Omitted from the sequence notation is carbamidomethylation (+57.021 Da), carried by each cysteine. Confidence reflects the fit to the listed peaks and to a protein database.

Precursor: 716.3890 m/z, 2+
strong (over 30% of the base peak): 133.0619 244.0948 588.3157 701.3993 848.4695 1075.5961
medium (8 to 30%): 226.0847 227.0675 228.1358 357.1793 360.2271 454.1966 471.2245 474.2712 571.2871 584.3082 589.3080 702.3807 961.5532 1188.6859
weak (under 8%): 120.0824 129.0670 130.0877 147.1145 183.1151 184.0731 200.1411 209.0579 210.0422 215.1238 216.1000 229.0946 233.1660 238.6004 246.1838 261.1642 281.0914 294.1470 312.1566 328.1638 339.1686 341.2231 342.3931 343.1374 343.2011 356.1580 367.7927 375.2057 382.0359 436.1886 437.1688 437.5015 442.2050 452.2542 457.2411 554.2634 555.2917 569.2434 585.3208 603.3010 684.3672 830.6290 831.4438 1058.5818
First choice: DQLNLFINNNVK - firm
Mods: none
Calculated mass: 1430.7518 Da
Precursor error: +8.1 ppm
Order not fixed by the main ion series: D1-Q2
Annotated peaks: 244.0948 -> b2, 848.4695 -> y7, 701.3993 -> y6, 1075.5961 -> y9, 588.3157 -> y5, 961.5532 -> y8, 227.0675 -> b2-NH3, 1188.6859 -> y10, 357.1793 -> b3, 584.3082 -> b5, 228.1358 -> internal-LN, 474.2712 -> y4, 471.2245 -> b4, 571.2871 -> y5-NH3, 226.0847 -> b2-H2O, 454.1966 -> b4-NH3, 360.2271 -> y3, 831.4438 -> y7-NH3, 684.3672 -> y6-NH3, 343.1374 -> internal-NNN, 1058.5818 -> y9-NH3, 200.1411 -> internal-LN-CO, 375.2057 -> internal-NLF, 341.2231 -> internal-LNL, 339.1686 -> b3-H2O, 147.1145 -> y1, 246.1838 -> y2, 229.0946 -> internal-NN, 120.0824 -> imm F, 328.1638 -> internal-NNV, 233.1660 -> internal-LF-CO, 457.2411 -> y4-NH3, 261.1642 -> internal-LF, 442.2050 -> internal-NNNV, 343.2011 -> y3-NH3, 130.0877 -> y1-NH3, 216.1000 -> a2

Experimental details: Organism(s): Homo sapiens. The sample was digested using trypsin. Note that fragmentation was by HCD.